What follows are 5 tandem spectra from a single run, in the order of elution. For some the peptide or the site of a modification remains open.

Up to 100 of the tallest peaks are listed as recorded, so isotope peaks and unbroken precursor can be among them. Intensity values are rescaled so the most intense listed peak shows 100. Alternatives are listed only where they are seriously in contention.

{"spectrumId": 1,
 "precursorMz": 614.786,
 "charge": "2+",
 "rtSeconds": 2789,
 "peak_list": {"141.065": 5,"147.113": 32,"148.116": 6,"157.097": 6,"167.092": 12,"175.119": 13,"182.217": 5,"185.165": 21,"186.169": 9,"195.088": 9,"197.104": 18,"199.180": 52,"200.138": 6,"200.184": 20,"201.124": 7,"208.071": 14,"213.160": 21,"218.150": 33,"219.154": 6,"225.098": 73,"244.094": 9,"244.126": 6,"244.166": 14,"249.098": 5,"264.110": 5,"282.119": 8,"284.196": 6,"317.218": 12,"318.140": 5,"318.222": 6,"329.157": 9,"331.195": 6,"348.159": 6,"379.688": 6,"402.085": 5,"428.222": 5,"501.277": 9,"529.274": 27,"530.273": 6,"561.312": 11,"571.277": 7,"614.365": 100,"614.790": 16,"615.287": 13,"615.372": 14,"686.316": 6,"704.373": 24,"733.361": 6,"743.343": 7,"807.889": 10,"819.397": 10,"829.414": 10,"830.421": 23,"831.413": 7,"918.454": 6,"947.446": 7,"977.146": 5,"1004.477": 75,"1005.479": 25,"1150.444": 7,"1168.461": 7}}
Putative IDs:
1) SHGQDYLVGN[Ammonia-loss]R [moderate, 70%]
2) another sequence or form [very weak, 30%]
Annotated peaks: y1+ at 175.12, a2+ at 197.10, b2+ at 225.10, b3-H2O+ at 264.11, b3+ at 282.12, y3+ at 329.16, y4+ at 428.22, y10++ at 571.28, p++ at 614.79, p++ M+1 at 615.29, y6+ at 704.37, y7+ at 819.40, y8+ at 947.45, y9+ at 1004.48, y9+ M+1 at 1005.48

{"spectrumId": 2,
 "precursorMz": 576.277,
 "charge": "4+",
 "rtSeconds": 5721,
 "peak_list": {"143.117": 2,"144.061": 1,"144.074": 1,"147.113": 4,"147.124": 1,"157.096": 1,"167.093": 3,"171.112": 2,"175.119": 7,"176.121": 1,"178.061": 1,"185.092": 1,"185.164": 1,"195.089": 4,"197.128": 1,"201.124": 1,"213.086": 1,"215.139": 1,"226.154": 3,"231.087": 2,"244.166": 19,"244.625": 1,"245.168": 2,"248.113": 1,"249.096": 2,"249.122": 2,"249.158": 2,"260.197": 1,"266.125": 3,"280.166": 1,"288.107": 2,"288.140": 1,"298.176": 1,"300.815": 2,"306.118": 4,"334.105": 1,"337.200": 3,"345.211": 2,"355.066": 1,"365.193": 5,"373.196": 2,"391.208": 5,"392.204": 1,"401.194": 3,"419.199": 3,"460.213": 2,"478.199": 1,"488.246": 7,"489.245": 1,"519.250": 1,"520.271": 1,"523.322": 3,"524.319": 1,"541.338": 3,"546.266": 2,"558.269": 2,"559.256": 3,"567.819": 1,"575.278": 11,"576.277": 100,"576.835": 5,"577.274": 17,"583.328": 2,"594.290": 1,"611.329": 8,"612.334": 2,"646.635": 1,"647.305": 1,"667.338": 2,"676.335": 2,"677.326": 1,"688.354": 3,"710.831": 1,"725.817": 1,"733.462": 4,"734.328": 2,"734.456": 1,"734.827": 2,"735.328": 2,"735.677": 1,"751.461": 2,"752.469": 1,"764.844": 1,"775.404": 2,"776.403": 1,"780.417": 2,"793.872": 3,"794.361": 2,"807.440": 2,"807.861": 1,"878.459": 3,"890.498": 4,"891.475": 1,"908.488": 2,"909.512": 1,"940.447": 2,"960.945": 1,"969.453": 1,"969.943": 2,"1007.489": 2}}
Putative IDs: no confident match

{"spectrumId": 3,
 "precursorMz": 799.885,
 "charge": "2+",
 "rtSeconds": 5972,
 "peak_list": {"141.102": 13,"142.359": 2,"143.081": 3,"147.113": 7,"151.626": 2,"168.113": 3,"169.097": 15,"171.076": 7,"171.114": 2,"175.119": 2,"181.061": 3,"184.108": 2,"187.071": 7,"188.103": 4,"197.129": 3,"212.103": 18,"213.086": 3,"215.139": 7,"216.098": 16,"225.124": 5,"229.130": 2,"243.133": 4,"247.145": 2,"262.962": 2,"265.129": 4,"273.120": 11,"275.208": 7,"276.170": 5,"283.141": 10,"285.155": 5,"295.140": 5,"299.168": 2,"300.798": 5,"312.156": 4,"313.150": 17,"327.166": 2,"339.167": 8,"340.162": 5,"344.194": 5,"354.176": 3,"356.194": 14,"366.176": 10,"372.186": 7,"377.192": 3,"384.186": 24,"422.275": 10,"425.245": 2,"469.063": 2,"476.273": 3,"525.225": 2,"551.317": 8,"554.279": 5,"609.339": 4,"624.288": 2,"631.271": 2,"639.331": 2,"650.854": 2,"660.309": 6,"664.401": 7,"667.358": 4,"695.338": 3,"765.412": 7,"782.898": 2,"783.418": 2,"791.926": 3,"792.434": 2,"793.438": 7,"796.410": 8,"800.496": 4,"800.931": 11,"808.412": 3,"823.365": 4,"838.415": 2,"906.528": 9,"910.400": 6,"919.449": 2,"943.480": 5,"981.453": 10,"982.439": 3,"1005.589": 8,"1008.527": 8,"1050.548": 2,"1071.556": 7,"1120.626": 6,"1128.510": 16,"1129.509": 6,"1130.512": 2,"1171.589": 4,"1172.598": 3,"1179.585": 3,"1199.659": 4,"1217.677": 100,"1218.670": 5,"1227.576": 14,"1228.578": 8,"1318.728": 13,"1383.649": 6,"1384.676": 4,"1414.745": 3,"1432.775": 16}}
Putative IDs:
1) SQGVVFASYGPEW[Oxidation]R [moderate, 75%]
2) another sequence or form [very weak, 25%]
Annotated peaks: y1+ at 175.12, a2+ at 188.10, b2+ at 216.10, b3+ at 273.12, a4+ at 344.19, b4-H2O+ at 354.18, b4+ at 372.19, y2+ at 377.19, y5+ at 660.31, y6+ at 823.37, y7+ at 910.40, y8+ at 981.45, y9+ at 1128.51, y9+ M+1 at 1129.51, y9+ M+2 at 1130.51, y10+ at 1227.58, y10+ M+1 at 1228.58, y12+ at 1383.65

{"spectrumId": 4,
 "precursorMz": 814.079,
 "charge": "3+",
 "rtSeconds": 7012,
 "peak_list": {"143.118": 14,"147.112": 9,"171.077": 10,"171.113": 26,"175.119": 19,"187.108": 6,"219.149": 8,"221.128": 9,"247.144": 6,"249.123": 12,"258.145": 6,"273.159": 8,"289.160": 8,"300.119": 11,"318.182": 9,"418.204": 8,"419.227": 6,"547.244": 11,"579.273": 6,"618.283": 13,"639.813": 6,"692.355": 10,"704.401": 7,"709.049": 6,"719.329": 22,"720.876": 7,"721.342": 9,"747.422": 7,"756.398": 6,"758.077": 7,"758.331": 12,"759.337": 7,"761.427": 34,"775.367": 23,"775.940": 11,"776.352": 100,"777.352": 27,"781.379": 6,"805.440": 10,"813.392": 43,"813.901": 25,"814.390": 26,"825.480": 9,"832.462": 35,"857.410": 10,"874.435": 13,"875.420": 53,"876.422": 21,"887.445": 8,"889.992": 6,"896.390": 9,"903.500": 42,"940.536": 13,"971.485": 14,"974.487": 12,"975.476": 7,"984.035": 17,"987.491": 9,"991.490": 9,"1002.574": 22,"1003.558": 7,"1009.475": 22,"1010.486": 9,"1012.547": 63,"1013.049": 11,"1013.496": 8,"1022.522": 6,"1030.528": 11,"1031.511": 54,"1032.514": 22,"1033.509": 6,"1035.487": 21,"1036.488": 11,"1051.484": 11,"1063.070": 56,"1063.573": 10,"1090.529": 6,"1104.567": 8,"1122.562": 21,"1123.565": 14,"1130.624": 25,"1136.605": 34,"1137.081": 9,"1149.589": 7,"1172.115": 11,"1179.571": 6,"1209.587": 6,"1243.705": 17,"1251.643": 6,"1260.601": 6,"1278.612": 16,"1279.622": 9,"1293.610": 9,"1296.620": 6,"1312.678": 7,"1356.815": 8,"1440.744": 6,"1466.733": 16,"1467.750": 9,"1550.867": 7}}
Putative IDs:
1) STEPC[Carbamidomethyl]AHLLISSIGVVGTAEQ[Deamidated]NR [moderate, 65%]
2) STEPC[Carbamidomethyl]AHLLISSIGVVGTAEQN[Deamidated]R [very weak, 35%]
Annotated peaks for the first candidate: b2-H2O+ at 171.08, y1+ at 175.12, internal SIG at 258.15, y2+ at 289.16, b3-H2O+ at 300.12, y3+ at 418.20, y4+ at 547.24, internal PC[Carbamidomethyl]AHL at 579.27, y5+ at 618.28, b12-H2O++ at 639.81, internal PC[Carbamidomethyl]AHLL at 692.36, y6+ at 719.33, y7+ at 776.35, y7+ M+1 at 777.35, y8-H2O+ at 857.41, y8+ at 875.42, y8+ M+1 at 876.42, b8+ at 896.39, y9+ at 974.49, b9+ at 1009.48, b9+ M+1 at 1010.49, y10-H2O+ at 1013.50, y10+ at 1031.51, y10+ M+1 at 1032.51, y10+ M+2 at 1033.51, b10+ at 1122.56, b10+ M+1 at 1123.57, b11+ at 1209.59, b12-H2O+ at 1278.61, b12-H2O+ M+1 at 1279.62, b12+ at 1296.62, b14+ at 1466.73

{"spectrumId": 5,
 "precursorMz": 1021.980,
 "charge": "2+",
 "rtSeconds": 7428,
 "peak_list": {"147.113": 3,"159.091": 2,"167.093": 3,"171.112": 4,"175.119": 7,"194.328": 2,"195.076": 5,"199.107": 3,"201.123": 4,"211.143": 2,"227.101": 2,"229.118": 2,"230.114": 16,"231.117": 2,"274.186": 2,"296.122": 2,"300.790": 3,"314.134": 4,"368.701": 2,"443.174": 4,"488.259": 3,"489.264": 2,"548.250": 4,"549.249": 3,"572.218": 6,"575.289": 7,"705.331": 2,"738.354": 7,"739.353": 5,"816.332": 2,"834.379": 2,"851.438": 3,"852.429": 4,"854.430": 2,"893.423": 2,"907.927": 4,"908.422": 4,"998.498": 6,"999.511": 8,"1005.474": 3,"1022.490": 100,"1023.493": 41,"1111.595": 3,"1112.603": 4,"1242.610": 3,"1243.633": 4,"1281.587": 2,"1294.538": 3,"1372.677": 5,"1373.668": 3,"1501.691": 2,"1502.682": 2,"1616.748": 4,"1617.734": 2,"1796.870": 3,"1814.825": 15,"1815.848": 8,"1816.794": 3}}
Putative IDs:
1) TQPTDEEMLFIYSH[Carbamidomethyl]FK [moderate, 75%]
2) another sequence or form [very weak, 25%]
Annotated peaks: y1+ at 147.11, b2+ at 230.11, b2+ M+1 at 231.12, internal PTD-H2O at 296.12, internal PTD at 314.13, internal PTDE at 443.17, y3+ at 488.26, y3+ M+1 at 489.26, internal PTDEE at 572.22, y4+ at 575.29, y5+ at 738.35, y5+ M+1 at 739.35, y6+ at 851.44, y7+ at 998.50, y8+ at 1111.60, y9+ at 1242.61

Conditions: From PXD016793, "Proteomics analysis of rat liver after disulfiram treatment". Sample species: Rattus norvegicus. The study asks how long-term dietary disulfiram changes the liver proteome in relation to its anti-obesity effects. Male Sprague-Dawley rats were fed standard diet alone or supplemented with a low or high dose of disulfiram for 12 weeks (8 per group). Livers were analysed by label-free proteomics. Sample conditions: strain: Sprague-Dawley; material: liver; treatment: none (standard diet alone); dose: 0 mg/kg body weight; medium: standard diet; time: 12 weeks. The proteins underwent trypsin digestion. Acquired on Q Exactive with HCD.